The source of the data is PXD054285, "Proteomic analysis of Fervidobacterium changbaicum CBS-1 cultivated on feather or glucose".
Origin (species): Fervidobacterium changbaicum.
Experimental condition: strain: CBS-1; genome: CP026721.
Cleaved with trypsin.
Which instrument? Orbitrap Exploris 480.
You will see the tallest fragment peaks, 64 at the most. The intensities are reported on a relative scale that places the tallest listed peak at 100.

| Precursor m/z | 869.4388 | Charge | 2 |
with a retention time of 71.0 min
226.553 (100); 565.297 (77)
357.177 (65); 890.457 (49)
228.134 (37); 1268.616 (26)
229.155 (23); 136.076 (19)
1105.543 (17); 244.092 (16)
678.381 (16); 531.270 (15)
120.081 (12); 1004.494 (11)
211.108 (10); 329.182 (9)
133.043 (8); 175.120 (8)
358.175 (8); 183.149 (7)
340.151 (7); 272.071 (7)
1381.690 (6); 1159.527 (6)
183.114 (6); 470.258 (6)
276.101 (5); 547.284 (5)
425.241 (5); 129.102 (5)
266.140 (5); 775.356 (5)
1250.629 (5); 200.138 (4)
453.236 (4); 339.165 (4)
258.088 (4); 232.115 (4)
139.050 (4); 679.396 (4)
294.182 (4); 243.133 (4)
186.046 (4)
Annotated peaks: 294.182: y2, 565.297: y5, 678.381: y6, 890.457: y8, 1004.494: y9, 1105.543: y10, 1268.616: y11, 1381.690: y12, 228.134: b2, 357.177: b3, 470.258: b4, 129.102: y1-H2O, 547.284: y5-H2O, 1250.629: y11-H2O, 211.108: b2-NH3, 339.165: b3-H2O, 340.151: b3-NH3, 453.236: b4-NH3, 200.138: a2, 329.182: a3, 243.133: internal EI, 244.092: internal NE, 120.081: Imm-F, 136.076: Imm-Y
What it could be:
  LNEIYTNPDIPSSFK (prob. 99%)
Modifications: none
Calculated mass: 1736.8621 Da
Error: +0.5 ppm
Intensity explained: 65%
Protein match: Peptide ABC transporter substrate-binding protein (CBS1_06675, A0ABX5QSF3)
Measured neutral mass: 1736.863 Da
Termini: one end was not made by the enzyme